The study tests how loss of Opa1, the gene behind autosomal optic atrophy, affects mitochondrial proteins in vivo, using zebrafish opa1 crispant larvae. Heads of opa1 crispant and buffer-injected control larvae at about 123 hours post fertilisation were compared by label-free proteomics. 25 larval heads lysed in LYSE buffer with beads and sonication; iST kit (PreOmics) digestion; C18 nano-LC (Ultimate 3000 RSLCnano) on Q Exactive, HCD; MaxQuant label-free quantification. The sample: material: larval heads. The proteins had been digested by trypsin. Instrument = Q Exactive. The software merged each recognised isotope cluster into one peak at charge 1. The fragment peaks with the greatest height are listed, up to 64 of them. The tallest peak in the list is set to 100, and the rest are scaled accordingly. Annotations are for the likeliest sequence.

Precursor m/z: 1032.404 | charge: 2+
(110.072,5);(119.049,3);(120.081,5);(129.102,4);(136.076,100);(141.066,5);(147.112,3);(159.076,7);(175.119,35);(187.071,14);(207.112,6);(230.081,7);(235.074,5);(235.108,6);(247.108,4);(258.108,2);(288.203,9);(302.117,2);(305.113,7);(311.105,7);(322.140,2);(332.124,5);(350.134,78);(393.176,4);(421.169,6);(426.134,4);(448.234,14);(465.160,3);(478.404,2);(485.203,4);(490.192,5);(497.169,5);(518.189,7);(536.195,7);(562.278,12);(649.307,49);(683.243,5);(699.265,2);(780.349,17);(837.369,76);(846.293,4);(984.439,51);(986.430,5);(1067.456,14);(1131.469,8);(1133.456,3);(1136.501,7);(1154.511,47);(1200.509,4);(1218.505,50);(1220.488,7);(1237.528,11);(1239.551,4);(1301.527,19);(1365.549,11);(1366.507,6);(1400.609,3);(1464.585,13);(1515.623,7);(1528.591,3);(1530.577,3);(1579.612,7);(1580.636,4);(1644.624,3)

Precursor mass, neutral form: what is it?
First m/z − 1.00728, then × 2: 2062.793 Da.

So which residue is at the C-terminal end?
R = arginine.

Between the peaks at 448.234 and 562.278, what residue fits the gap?
The spacing comes out at 114.044. That corresponds to asparagine (N), residue mass 114.043.

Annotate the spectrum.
{"Imm-F": 120.081, "Imm-Y": 136.076, "a2": 159.076, "y1": 175.119, "b2": 187.071, "int. YA-CO": 207.112, "int. M(+15.99)S": 235.074, "int. YA": 235.108, "y2": 288.203, "int. YM(+15.99)": 311.105, "a3": 322.140, "b3-H2O": 332.124, "b3": 350.134, "a4": 393.176, "b4": 421.169, "int. DYM(+15.99)": 426.134, "y3": 448.234, "int. ADYM(+15.99)": 497.169, "b5-H2O": 518.189, "b5": 536.195, "y4": 562.278, "y5": 649.307, "b6": 699.265, "y6": 780.349, "y7": 837.369, "b7": 846.293, "y8": 984.439, "y9": 1131.469, "y10-CH4SO": 1154.511, "y10": 1218.505, "y11": 1365.549, "y12": 1528.591}

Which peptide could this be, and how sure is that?
GEYADYM(+15.99)SM(+15.99)FGMSNC(+57.02)IR
P(correct): 99%
Runners-up: none found

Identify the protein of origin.
Crystallin, gamma M2d2 (crygm2d2, A0A8M1N9H1), residues 62 to 78 (other genes whose proteins hold it: 3).

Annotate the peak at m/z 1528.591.
m/z 1528.591, ion y12, the last 12 residues (YMSMFGMSNCIR), charge 1+.

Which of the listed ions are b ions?
b2, b3, b4, b5, b6 and b7.